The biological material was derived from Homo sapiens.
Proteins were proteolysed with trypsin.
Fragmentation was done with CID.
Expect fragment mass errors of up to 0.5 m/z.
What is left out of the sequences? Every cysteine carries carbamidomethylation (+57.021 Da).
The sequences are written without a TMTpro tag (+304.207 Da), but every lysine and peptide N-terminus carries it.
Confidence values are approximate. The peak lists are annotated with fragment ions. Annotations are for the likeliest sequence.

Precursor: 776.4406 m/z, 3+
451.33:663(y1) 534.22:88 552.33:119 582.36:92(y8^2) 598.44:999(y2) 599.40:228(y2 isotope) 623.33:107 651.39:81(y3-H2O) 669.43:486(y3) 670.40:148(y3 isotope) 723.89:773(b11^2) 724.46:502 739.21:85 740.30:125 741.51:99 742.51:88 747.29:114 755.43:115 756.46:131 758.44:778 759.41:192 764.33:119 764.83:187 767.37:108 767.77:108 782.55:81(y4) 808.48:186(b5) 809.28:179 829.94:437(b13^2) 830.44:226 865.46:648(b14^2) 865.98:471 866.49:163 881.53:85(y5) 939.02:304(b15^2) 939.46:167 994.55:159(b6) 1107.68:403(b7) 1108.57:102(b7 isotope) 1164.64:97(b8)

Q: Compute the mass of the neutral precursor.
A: 2326.300 Da = 3 × (m/z − 1.00728).

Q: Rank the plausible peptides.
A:
- MDGSIWLGPNAVLAFK (0.99)